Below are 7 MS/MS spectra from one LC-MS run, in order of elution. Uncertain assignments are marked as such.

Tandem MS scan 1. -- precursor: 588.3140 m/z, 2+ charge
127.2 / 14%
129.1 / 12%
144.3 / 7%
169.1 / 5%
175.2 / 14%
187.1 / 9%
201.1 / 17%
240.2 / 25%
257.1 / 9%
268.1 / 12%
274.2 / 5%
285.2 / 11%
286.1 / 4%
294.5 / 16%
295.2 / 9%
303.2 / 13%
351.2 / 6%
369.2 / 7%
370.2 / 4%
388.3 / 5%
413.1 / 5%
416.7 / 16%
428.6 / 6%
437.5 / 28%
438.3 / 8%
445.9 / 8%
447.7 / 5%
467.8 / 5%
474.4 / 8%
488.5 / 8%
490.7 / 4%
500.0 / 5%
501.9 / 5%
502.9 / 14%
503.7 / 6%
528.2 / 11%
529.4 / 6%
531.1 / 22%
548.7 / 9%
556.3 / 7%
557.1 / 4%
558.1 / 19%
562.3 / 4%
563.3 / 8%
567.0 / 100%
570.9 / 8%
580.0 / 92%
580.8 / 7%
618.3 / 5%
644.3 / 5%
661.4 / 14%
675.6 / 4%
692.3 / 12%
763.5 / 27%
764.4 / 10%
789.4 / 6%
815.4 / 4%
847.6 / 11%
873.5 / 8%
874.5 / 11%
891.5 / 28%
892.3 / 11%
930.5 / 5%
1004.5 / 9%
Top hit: K(carb)LQAEMEKR
Confidence: 0.65
Not ruled out: (carb)-KLQAEMEKR (0.25)
From protein: Invasion-associated locus B family protein (BK022_24090, A0A1S1P127); Position in protein: 229-237; Measured neutral mass: 1174.613 Da
Explained peaks (best match): 175.2 -> y_1; 303.2 -> y_2; 563.3 -> y_4; 692.3 -> y_5; 763.5 -> y_6; 891.5 -> y_7; 1004.5 -> y_8; 502.9 -> y_8^2; 285.2 -> b_2; 413.1 -> b_3; 874.5 -> y_7-NH3; 144.3 -> a_1; 257.1 -> a_2; 437.5 -> b_7^2 or y_7-H2O^2; 764.4 -> y_6 iso1; 892.3 -> y_7 iso1

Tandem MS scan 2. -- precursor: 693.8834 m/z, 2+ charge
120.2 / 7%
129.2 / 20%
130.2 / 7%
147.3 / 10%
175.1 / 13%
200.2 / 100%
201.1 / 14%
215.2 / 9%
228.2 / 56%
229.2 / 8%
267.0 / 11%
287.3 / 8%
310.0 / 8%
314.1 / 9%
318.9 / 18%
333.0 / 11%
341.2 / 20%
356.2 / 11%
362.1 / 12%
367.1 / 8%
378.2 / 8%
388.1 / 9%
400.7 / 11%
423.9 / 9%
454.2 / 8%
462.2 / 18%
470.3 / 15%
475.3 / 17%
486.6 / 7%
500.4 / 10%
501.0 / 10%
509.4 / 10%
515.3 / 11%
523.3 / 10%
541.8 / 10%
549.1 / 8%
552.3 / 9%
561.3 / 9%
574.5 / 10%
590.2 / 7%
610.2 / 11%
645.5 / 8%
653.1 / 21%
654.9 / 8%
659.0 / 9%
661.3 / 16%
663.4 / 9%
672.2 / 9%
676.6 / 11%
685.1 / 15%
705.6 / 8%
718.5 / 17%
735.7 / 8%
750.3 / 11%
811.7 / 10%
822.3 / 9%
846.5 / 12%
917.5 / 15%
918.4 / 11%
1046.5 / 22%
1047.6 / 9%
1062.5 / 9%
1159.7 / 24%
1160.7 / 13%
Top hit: (cam)-AVLEAQGSVLTNK
Confidence: 0.75
Measured neutral mass: 1385.752 Da
Explained peaks: 147.3 -> y_1; 362.1 -> y_3; 475.3 -> y_4; 574.5 -> y_5; 661.3 -> y_6; 718.5 -> y_7; 846.5 -> y_8; 423.9 -> y_8^2; 917.5 -> y_9; 1046.5 -> y_10; 1159.7 -> y_11; 228.2 -> b_2; 341.2 -> b_3; 470.3 -> b_4; 523.3 -> b_5-H2O; 200.2 -> a_2; 685.1 -> prec-H2O^2; 918.4 -> y_9 iso1; 1047.6 -> y_10 iso1; 1160.7 -> y_11 iso1

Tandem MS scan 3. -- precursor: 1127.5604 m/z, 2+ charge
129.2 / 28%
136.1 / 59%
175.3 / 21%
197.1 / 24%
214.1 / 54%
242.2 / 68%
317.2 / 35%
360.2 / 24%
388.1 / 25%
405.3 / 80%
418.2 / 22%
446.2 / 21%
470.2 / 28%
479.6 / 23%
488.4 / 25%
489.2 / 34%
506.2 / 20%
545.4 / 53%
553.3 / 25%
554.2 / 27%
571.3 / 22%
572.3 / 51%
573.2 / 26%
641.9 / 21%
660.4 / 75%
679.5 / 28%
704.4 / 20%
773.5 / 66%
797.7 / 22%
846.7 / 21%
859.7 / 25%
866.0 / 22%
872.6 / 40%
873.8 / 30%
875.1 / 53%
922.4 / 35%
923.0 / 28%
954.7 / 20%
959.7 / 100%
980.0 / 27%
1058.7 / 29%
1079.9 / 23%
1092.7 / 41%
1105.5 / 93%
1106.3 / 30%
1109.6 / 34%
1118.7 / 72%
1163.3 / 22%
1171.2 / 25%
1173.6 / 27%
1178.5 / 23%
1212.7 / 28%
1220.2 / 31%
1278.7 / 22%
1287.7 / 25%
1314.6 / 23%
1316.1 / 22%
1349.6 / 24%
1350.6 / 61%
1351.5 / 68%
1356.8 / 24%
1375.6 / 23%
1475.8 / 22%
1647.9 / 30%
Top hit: QLYTTN(deam)GTSNDVSVIDVEGLK
Confidence: 0.90
Matched intensity: 51%; Measured neutral mass: 2253.106 Da
Explained peaks: 317.2 -> y_3; 446.2 -> y_4; 545.4 -> y_5; 660.4 -> y_6; 773.5 -> y_7; 872.6 -> y_8; 959.7 -> y_9; 1058.7 -> y_10; 1173.6 -> y_11; 1287.7 -> y_12; 1475.8 -> y_14; 1647.9 -> y_16; 875.1 -> y_17^2; 242.2 -> b_2; 405.3 -> b_3; 506.2 -> b_4; 129.2 -> y_1-H2O; 1356.8 -> y_13-H2O; 866.0 -> y_17-H2O^2; 388.1 -> b_3-NH3; 488.4 -> b_4-H2O; 489.2 -> b_4-NH3; 704.4 -> b_6-H2O; 1178.5 -> b_11-H2O; 1278.7 -> b_12-NH3; 214.1 -> a_2; 1118.7 -> prec-H2O^2; 136.1 -> immonium Y

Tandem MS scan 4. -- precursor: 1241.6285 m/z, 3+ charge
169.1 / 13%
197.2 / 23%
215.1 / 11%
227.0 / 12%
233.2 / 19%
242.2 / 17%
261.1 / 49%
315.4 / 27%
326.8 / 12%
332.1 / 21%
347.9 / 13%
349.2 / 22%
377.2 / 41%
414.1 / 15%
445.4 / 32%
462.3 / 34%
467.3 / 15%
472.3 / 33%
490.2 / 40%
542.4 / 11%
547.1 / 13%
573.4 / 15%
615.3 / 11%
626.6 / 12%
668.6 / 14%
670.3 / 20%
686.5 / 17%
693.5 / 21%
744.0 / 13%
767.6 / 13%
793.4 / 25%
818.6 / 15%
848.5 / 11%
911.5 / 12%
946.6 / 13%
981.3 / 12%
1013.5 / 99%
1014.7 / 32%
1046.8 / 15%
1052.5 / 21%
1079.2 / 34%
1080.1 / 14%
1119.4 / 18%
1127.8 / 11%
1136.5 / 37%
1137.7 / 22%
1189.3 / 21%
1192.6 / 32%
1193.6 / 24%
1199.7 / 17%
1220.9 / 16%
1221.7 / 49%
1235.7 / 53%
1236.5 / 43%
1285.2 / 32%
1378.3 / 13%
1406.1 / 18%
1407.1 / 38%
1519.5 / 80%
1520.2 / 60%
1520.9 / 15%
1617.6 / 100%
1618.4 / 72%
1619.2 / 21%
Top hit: IFTGAPVPEGADAILIQ(deam)ENAEAEGETVTAREPAAAGR
Confidence: 0.35
Not ruled out: IFTGAPVPEGADAILIQEN(deam)AEAEGETVTAREPAAAGR (0.35); IFTGAPVPEGADAILIQENAEAEGETVTAREPAAAGR picked at isotope +1 (0.15)
Measured neutral mass: 3721.864 Da
Explained peaks (best match): 445.4 -> y_5; 542.4 -> y_6; 414.1 -> y_8^2; 1199.7 -> y_12; 693.5 -> y_14^2; 793.4 -> y_16^2; 1136.5 -> y_22^2; 1192.6 -> y_23^2; 1406.1 -> y_28^2; 1519.5 -> y_30^2; 1013.5 -> y_30^3; 1617.6 -> y_32^2; 261.1 -> b_2; 490.2 -> b_5; 686.5 -> b_7; 215.1 -> y_2-NH3; 472.3 -> b_5-H2O; 1189.3 -> b_24-H2O^2; 233.2 -> a_2; 1235.7 -> prec-H2O^3

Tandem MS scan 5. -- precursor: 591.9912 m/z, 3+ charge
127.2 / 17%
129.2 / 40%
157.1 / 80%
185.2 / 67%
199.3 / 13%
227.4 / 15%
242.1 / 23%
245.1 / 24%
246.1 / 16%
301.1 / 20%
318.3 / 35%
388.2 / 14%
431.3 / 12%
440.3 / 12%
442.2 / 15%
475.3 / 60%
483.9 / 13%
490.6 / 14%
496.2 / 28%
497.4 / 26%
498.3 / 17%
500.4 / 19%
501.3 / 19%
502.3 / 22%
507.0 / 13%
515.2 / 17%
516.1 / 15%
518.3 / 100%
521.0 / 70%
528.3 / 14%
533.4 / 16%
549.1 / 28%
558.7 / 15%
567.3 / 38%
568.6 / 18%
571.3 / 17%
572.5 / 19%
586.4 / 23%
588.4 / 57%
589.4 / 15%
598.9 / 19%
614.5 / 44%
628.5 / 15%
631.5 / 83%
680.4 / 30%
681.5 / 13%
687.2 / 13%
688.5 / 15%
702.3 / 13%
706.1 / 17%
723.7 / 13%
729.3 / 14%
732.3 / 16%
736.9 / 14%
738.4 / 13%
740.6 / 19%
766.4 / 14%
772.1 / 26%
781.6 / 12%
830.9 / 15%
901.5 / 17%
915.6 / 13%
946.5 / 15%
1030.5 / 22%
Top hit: ALSADQLSDELISLK(carb)K
Confidence: 0.85
Matched intensity: 36%; From protein: Large ribosomal subunit protein uL29 (rpmC, A0A1S1P9L8); Position in protein: 12-27; Measured neutral mass: 1772.952 Da
Explained peaks: 318.3 -> y_2; 431.3 -> y_3; 518.3 -> y_4; 631.5 -> y_5; 185.2 -> b_2; 586.4 -> b_6; 901.5 -> b_9; 1030.5 -> b_10; 572.5 -> b_11^2; 129.2 -> y_1-H2O; 500.4 -> y_4-H2O; 614.5 -> y_5-NH3; 440.3 -> b_5-H2O; 157.1 -> a_2

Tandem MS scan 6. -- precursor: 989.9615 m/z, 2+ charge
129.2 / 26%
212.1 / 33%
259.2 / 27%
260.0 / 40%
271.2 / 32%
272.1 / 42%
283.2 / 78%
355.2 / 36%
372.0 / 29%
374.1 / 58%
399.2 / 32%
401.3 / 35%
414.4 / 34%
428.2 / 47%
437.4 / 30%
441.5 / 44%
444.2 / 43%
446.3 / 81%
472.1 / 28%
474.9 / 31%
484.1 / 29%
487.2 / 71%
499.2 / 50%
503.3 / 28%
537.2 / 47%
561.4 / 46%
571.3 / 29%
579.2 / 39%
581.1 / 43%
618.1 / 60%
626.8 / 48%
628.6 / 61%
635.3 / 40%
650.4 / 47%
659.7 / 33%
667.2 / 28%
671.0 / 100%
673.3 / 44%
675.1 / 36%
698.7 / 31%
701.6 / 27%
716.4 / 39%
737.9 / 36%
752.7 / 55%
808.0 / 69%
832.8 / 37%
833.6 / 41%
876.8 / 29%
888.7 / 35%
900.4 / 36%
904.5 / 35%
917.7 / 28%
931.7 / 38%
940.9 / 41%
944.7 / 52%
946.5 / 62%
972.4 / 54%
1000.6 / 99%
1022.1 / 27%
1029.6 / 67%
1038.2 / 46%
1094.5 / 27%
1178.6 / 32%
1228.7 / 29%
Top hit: (carb)-GIC(cam)YLTAQGLDAADGPEGK
Confidence: 0.40
Measured neutral mass: 1977.908 Da
Explained peaks: 487.2 -> y_5; 673.3 -> y_7; 972.4 -> y_10; 1029.6 -> y_11; 579.2 -> y_12^2; 1228.7 -> y_13; 374.1 -> b_3; 537.2 -> b_4; 650.4 -> b_5

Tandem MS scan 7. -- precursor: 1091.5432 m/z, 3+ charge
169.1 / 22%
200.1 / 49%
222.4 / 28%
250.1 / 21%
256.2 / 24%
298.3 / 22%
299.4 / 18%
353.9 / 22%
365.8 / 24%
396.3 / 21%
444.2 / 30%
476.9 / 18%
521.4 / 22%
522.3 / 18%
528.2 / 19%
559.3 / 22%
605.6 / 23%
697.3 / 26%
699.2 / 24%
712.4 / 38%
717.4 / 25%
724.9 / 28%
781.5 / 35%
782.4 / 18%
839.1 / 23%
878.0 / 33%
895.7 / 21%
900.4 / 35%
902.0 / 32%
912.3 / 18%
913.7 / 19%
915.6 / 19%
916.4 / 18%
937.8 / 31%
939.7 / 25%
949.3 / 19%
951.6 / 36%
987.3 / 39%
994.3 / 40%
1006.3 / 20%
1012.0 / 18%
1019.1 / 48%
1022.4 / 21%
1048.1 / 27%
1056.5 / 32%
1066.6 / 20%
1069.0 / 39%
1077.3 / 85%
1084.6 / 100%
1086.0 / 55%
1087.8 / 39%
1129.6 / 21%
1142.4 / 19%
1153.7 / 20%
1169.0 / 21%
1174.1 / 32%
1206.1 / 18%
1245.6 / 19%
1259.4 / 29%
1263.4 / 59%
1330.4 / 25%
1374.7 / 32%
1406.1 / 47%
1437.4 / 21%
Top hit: AQVYPDWELC(cam)LAAAPSAALDALAAEDDRIR picked at isotope +1
Confidence: 0.90
Matched intensity: 19%; From protein: Glycosyltransferase (KEC54_04220, A0AAX3WGU4); Position in protein: 230-259; Measured neutral mass: 3271.608 Da (M+1 peak)
Explained peaks: 444.2 -> y_3; 1129.6 -> y_10; 878.0 -> y_17^2; 1086.0 -> y_21^2; 1142.4 -> y_22^2; 1406.1 -> y_26^2; 937.8 -> y_26^3; 200.1 -> b_2; 1245.6 -> b_10-NH3; 559.3 -> y_4 or b_5; 913.7 -> y_18^2 or b_17-H2O^2; 949.3 -> y_19^2 or b_18-H2O^2

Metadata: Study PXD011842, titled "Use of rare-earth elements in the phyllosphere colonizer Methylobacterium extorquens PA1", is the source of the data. Taxonomy: Methylorubrum extorquens PA1. The study examines how rare-earth elements such as La3+ regulate methanol dehydrogenases and other proteins in the phyllosphere bacterium Methylobacterium extorquens PA1. Proteomes of bacteria recovered from Arabidopsis thaliana leaves (in planta) were compared with those of bacteria grown on plates, and La3+-regulated proteins were identified in defined media. Sample conditions: strain: PA1; material: bacterial cells. enzyme=trypsin. The spectra come from Orbitrap Fusion, and fragmentation was by HCD. Fragment tolerance: 0.5 m/z.